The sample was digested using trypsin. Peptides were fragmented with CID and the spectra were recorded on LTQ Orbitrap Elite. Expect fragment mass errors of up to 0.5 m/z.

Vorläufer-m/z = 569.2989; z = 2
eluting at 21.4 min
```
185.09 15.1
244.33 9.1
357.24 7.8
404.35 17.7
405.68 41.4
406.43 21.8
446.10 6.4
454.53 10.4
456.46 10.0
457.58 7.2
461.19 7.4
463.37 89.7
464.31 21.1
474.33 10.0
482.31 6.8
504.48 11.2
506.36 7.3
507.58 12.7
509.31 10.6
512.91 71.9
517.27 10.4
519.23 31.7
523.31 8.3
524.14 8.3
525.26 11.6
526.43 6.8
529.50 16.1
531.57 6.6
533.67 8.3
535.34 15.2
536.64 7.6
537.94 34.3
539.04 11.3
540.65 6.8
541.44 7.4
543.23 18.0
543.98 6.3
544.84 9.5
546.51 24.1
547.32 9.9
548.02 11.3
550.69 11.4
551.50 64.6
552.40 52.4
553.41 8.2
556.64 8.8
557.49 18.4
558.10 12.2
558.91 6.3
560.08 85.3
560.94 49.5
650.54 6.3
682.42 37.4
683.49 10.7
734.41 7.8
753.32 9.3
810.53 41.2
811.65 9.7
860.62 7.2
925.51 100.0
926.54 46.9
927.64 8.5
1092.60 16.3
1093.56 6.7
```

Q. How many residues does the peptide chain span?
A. Its length is 10 residues.

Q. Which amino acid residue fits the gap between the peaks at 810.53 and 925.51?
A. The peaks are 114.98 apart, matching aspartate (D) with residue mass 115.03.

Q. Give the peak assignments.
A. 404.35 -> y3, 519.23 -> y4, 682.42 -> y5, 753.32 -> y6, 810.53 -> y7, 405.68 -> y7^2, 925.51 -> y8, 463.37 -> y8^2, 512.91 -> y9^2, 734.41 -> b7, 482.31 -> b9^2, 357.24 -> a4, 560.08 -> prec-18^2, 683.49 -> y5 isotope, 811.65 -> y7 isotope, 926.54 -> y8 isotope

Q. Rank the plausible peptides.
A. IVDGAYDKTR
Match confidence: 0.99